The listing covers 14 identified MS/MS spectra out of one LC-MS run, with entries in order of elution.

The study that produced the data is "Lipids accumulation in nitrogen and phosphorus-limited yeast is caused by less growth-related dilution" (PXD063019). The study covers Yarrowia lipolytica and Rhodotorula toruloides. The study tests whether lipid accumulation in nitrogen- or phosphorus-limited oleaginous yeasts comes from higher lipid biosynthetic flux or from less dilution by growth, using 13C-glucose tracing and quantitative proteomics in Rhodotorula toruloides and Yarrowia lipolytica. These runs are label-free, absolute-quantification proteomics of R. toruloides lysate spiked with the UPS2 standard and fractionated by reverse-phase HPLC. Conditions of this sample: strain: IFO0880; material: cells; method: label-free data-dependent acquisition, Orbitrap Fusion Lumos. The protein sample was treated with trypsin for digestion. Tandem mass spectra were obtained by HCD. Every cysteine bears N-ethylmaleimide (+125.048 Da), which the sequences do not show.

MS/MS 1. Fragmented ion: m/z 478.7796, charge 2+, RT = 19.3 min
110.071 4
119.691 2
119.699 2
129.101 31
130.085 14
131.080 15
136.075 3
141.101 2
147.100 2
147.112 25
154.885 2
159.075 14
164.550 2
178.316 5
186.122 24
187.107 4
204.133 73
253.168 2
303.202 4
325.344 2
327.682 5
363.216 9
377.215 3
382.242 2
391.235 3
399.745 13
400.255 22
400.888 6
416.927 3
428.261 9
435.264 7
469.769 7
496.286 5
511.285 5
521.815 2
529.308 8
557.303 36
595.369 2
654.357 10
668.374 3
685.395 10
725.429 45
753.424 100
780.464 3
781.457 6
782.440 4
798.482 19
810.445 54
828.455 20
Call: SALREPVGK (0.99)
Peak assignments: 753.424 (b7), 204.133 (y2), 810.445 (b8), 725.429 (a7), 557.303 (b5), 129.101 (y1-H2O), 147.112 (y1), 186.122 (y2-H2O), 400.255 (y4), 798.482 (y7), 131.080 (a2), 130.085 (y1-NH3), 159.075 (b2), 399.745 (y7++), 654.357 (b6), 685.395 (y6), 428.261 (b4), 529.308 (a5), 435.264 (y8++), 469.769 (prec-H2O++), 781.457 (y7-NH3), 511.285 (y5-H2O), 327.682 (b6++), 496.286 (int(LREP)), 187.107 (y2-NH3), 303.202 (y3), 780.464 (y7-H2O), 377.215 (b7++), 391.235 (y7-NH3++), 668.374 (y6-NH3), 382.242 (y4-H2O)

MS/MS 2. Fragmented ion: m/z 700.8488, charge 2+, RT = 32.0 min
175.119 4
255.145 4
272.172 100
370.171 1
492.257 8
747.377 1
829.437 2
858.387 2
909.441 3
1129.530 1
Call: TGISALHNDPGYR (0.90)
Peak assignments: 492.257 (y4), 175.119 (y1), 909.441 (b9), 858.387 (y7), 1129.530 (y10)

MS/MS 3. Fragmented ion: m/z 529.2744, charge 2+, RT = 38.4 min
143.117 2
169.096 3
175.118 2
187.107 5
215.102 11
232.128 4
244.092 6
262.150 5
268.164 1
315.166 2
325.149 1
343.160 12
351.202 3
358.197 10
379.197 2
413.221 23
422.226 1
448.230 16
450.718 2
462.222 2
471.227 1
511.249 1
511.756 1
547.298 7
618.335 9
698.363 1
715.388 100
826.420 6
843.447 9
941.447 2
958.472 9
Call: VDQPAVWSR (0.99)
Peak assignments: 715.388 (y6), 413.221 (y7-H2O++), 448.230 (y3), 343.160 (b3), 215.102 (b2), 358.197 (y6++), 843.447 (y7), 958.472 (y8), 618.335 (y5), 547.298 (y4), 244.092 (int(DQ)), 826.420 (y7-NH3), 262.150 (y2), 187.107 (a2), 169.096 (int(PA)), 941.447 (y8-NH3), 315.166 (a3), 175.118 (y1), 698.363 (y6-NH3), 422.226 (y7++), 471.227 (y8-NH3++), 268.164 (int(PAV)), 325.149 (b3-H2O), 511.249 (b5)

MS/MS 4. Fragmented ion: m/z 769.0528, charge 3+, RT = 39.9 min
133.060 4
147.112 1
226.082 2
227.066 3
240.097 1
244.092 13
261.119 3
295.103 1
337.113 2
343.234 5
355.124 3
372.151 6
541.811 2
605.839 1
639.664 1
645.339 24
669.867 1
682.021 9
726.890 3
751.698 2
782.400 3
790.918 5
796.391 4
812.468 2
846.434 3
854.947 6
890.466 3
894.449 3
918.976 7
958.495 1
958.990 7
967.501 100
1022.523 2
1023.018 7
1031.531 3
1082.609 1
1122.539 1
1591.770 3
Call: DQQPGAQQNQQGGRPMAGLPVK (0.99)
Peak assignments: 967.501 (y19++), 645.339 (y19+++), 244.092 (b2), 958.990 (y19-NH3++), 1023.018 (y20-NH3++), 918.976 (y18++), 854.947 (y16++), 372.151 (b3), 790.918 (y15++), 343.234 (y3), 726.890 (y14++), 1031.531 (y20++), 890.466 (y17++), 355.124 (b3-NH3), 782.400 (y15-NH3++), 846.434 (y16-NH3++), 227.066 (b2-NH3), 812.468 (y8), 541.811 (y11++), 226.082 (b2-H2O), 1082.609 (y11), 605.839 (y12++), 669.867 (y13++), 147.112 (y1)

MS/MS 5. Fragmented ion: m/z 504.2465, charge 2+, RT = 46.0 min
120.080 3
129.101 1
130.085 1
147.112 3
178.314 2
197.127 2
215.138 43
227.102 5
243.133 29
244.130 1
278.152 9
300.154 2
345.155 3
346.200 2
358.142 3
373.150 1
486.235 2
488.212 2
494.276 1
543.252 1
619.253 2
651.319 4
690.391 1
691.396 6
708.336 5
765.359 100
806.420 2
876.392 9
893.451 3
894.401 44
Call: IEGGFPEMK (0.99)
Peak assignments: 765.359 (y7), 894.401 (y8), 215.138 (a2), 243.133 (b2), 278.152 (y2), 876.392 (y8-H2O), 227.102 (int(PE)), 708.336 (y6), 651.319 (y5), 120.080 (imm. F), 358.142 (int(PEM)), 147.112 (y1), 486.235 (b5-H2O), 300.154 (b3), 129.101 (y1-H2O), 130.085 (y1-NH3)

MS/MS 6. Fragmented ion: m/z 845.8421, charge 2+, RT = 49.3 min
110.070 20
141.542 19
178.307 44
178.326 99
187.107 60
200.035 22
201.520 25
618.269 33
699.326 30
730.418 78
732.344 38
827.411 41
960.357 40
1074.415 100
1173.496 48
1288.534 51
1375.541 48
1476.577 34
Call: DVTSDVNNCGTCGR (0.90)
Peak assignments: 1074.415 (y8), 187.107 (a2), 1375.541 (y11), 1173.496 (y9), 960.357 (y7), 1476.577 (y12), 618.269 (y5)

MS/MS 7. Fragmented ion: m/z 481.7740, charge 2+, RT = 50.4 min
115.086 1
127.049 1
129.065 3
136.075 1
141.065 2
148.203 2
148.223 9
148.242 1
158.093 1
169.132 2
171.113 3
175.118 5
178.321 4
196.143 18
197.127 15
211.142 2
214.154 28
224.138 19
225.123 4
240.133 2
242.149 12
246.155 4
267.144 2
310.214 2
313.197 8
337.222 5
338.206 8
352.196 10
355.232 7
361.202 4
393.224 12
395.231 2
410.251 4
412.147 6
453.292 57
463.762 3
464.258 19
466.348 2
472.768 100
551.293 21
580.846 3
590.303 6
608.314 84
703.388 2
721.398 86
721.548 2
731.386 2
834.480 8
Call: QLLGSAFAR (0.99)
Peak assignments: 472.768 (prec-H2O++), 721.398 (y7), 608.314 (y6), 214.154 (a2), 551.293 (y5), 224.138 (b2-H2O), 464.258 (y4), 242.149 (b2), 393.224 (y3), 352.196 (y7-H2O++), 338.206 (b3-NH3), 834.480 (y8), 355.232 (b3), 590.303 (y6-H2O), 175.118 (y1), 337.222 (b3-H2O), 361.202 (y7++), 246.155 (y2), 225.123 (b2-NH3), 171.113 (int(LG)), 703.388 (y7-H2O), 267.144 (y5-H2O++), 395.231 (b4-NH3), 158.093 (y1-NH3)

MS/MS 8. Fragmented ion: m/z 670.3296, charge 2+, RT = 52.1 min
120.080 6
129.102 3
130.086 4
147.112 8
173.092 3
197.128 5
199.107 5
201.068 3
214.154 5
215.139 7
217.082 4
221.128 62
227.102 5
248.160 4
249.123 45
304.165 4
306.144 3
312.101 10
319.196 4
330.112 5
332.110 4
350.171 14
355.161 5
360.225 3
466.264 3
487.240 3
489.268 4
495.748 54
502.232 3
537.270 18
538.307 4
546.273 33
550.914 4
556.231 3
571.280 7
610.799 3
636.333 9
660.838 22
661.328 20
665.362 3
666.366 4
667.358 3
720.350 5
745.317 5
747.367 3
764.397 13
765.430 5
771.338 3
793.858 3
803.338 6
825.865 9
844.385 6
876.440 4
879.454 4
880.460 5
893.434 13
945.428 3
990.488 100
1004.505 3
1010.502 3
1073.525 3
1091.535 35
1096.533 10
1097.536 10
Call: TFTPEQFENVK (0.99)
Peak assignments: 990.488 (y8), 221.128 (a2), 495.748 (y8++), 249.123 (b2), 1091.535 (y9), 546.273 (y9++), 661.328 (prec-H2O++), 537.270 (y9-H2O++), 350.171 (b3), 893.434 (y7), 764.397 (y6), 636.333 (y5), 147.112 (y1), 120.080 (imm. F), 227.102 (int(PE)), 199.107 (int(TP)), 355.161 (int(PEQ)), 745.317 (int(PEQFEN)), 489.268 (y4), 130.086 (y1-NH3), 360.225 (y3), 610.799 (y10-H2O++), 487.240 (y8-NH3++), 1073.525 (y9-H2O), 129.102 (y1-H2O), 747.367 (y6-NH3), 502.232 (int(PEQF))
Likely interfering peptide: QLSEDVQAFATK/2 at m/z 668.84, with 248.160 (y2), 319.196 (y3), 466.264 (y4), 665.362 (y6), 879.454 (y8)

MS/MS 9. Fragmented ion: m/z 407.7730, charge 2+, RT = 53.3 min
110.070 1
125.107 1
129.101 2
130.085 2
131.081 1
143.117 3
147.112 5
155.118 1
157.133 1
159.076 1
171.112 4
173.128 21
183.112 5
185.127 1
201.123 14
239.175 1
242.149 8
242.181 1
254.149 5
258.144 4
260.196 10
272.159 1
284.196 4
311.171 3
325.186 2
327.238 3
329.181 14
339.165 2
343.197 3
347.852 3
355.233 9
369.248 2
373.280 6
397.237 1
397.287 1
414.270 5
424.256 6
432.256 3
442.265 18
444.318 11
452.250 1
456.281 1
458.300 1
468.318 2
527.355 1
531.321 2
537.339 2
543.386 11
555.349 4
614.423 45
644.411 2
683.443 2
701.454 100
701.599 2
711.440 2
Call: ISAVALIK (0.99)
Peak assignments: 701.454 (y7), 614.423 (y6), 173.128 (a2), 442.265 (b5), 201.123 (b2), 329.181 (int(SAVA)), 444.318 (y4), 543.386 (y5), 260.196 (y2), 355.233 (int(AVAL)), 242.149 (int(AVA)), 424.256 (b5-H2O), 373.280 (y3), 147.112 (y1), 254.149 (b3-H2O), 183.112 (b2-H2O), 414.270 (a5), 555.349 (b6), 258.144 (int(SAV)), 284.196 (int(VAL)), 171.112 (int(AV)), 143.117 (int(AV-CO)), 129.101 (y1-H2O), 130.085 (y1-NH3), 683.443 (y7-H2O), 537.339 (b6-H2O), 527.355 (a6), 131.081 (int(SA-CO)), 185.127 (int(AL)), 159.076 (int(SA)), 272.159 (b3), 157.133 (int(AL-CO))

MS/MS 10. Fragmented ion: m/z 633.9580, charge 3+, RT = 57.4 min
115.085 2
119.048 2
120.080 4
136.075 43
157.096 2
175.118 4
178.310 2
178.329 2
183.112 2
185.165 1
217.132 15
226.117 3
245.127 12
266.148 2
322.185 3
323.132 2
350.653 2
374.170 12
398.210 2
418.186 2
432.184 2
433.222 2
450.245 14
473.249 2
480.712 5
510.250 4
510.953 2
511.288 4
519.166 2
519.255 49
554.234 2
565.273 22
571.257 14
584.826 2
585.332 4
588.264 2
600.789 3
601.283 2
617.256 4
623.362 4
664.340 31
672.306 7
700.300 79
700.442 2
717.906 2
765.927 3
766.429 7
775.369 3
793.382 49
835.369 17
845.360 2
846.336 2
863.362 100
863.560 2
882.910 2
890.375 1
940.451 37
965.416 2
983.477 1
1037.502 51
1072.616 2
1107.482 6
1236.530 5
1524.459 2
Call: RQNGDEYPFEVDQFR (0.99)
Peak assignments: 863.362 (b7), 700.300 (b6), 1037.502 (y8), 519.255 (y8++), 793.382 (y6), 136.075 (imm. Y), 940.451 (y7), 664.340 (y5), 565.273 (y4), 835.369 (a7), 217.132 (int(PF-CO)), 450.245 (y3), 571.257 (b5), 374.170 (int(PFE)), 245.127 (int(PF)), 672.306 (a6), 1107.482 (b9), 480.712 (b8++), 1236.530 (b10), 120.080 (imm. F), 175.118 (y1), 510.250 (y8-H2O++), 322.185 (y2), 775.369 (y6-H2O), 600.789 (y9++), 554.234 (b5-NH3), 432.184 (b7++), 845.360 (b7-H2O), 350.653 (b6++), 588.264 (int(PFEVD)), 433.222 (y3-NH3), 846.336 (b7-NH3)

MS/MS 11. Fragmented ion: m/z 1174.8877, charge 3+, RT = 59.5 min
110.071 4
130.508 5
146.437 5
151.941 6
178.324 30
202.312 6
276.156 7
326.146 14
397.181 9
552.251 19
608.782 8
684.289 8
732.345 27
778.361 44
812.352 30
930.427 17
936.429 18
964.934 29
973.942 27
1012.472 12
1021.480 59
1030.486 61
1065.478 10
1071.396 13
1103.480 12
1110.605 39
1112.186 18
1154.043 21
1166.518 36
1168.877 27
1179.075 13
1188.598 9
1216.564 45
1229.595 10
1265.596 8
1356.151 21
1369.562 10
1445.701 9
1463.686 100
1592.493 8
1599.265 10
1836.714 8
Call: TSHATGEQPGHIPLGSSSDSLPTVTEGTPEFEEK (0.90)
Peak assignments: 1463.686 (y13), 1030.486 (b21++), 1021.480 (b21-H2O++), 1216.564 (b12), 778.361 (y6), 1166.518 (y10), 812.352 (b8), 964.934 (b20-H2O++), 1168.877 (prec-H2O+++), 973.942 (b20++), 732.345 (y13++), 1356.151 (y26++), 1154.043 (y22++), 552.251 (b11++), 936.429 (y8), 1112.186 (y32+++), 930.427 (b19++), 326.146 (b3), 1179.075 (b24++), 1103.480 (b11), 1229.595 (b25++), 1599.265 (y31++), 1065.478 (y9), 397.181 (b4), 608.782 (b12++), 1265.596 (y11), 684.289 (b7), 276.156 (y2), 110.071 (imm. H)

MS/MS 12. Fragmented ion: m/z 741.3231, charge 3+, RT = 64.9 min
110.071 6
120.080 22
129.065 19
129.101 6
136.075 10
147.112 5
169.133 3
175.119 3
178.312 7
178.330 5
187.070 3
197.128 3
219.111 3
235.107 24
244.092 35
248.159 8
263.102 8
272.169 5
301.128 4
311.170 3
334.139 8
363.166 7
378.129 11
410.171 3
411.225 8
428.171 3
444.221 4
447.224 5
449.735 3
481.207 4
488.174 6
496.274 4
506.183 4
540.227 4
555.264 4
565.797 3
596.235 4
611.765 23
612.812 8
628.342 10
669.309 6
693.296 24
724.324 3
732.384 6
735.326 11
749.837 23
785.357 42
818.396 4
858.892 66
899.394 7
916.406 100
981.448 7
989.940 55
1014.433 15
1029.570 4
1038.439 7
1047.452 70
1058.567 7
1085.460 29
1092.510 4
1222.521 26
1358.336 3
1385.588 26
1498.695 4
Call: GADFDFAIYHADTEEEYTK (0.99)
Peak assignments: 916.406 (y15++), 1047.452 (y17++), 858.892 (y14++), 989.940 (y16++), 785.357 (y13++), 244.092 (b3), 1085.460 (y9), 1385.588 (y11), 1222.521 (y10), 235.107 (int(DF-CO)), 693.296 (y11++), 749.837 (y12++), 611.765 (y10++), 120.080 (imm. F), 129.065 (b2), 1014.433 (y8), 735.326 (prec-H2O+++), 378.129 (int(DFD)), 136.075 (imm. Y), 263.102 (int(DF)), 248.159 (y2), 411.225 (y3), 334.139 (int(ADF)), 1038.439 (b18++), 899.394 (y7), 110.071 (imm. H), 488.174 (b5-H2O), 129.101 (y1-H2O), 669.309 (y5), 147.112 (y1), 447.224 (int(DFAI)), 506.183 (b5), 301.128 (int(YH)), 481.207 (int(FDFA)), 410.171 (int(FDF)), 187.070 (int(AD)), 219.111 (int(FA))

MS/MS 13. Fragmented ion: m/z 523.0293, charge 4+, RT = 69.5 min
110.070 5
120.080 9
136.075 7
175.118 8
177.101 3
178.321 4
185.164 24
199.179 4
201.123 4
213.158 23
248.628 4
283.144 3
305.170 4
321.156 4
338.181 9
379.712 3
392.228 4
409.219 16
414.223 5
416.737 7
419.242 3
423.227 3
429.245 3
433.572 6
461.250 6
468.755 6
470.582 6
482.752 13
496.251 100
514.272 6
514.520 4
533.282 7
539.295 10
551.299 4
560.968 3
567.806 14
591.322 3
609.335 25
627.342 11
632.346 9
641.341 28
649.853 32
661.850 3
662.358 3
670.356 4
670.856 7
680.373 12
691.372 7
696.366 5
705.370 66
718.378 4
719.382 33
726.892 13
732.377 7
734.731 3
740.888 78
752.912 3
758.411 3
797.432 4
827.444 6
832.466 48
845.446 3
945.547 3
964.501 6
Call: FDRPPTLHIGFQALSAYR (0.99)
Peak assignments: 496.251 (y4), 740.888 (b13++), 705.370 (b12++), 641.341 (b11++), 609.335 (y5), 409.219 (y3), 567.806 (b10++), 482.752 (b8++), 680.373 (y6), 539.295 (b9++), 338.181 (y2), 120.080 (imm. F), 175.118 (y1), 732.377 (b13-NH3++), 136.075 (imm. Y), 470.582 (b12+++), 827.444 (b7), 964.501 (b8), 696.366 (b12-H2O++), 110.070 (imm. H), 414.223 (b7++), 797.432 (b14++), 201.123 (int(LS)), 305.170 (y5++), 248.628 (y4++), 321.156 (y2-NH3), 591.322 (y5-H2O), 662.358 (y6-H2O), 560.968 (b15+++)

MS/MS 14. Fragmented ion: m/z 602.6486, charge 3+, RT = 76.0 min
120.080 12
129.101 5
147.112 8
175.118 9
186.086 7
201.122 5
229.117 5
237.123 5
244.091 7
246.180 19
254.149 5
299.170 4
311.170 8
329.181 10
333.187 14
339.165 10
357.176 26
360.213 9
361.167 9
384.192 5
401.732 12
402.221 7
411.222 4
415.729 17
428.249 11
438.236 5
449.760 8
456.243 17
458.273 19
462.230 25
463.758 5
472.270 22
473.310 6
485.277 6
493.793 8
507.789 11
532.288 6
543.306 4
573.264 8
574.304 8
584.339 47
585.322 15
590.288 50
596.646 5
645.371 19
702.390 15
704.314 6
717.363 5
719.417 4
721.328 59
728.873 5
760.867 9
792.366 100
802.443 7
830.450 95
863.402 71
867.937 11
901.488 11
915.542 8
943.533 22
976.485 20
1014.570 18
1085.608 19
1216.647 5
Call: FRDLLGQLAAMQESAR (0.99)
Peak assignments: 792.366 (y7), 830.450 (b7), 863.402 (y8), 721.328 (y6), 590.288 (y5), 462.230 (y4), 943.533 (b8), 472.270 (b8++), 976.485 (y9), 645.371 (b5), 1085.608 (b10), 1014.570 (b9), 415.729 (b7++), 702.390 (b6), 333.187 (y3), 120.080 (imm. F), 507.789 (b9++), 361.167 (y6++), 175.118 (y1), 573.264 (y5-NH3), 915.542 (a8), 186.086 (int(GQ)), 532.288 (b4), 229.117 (int(DL)), 463.758 (b8-NH3++), 596.646 (prec-H2O+++), 201.122 (int(DL-CO)), 1216.647 (b11), 543.306 (b10++), 299.170 (int(LGQ))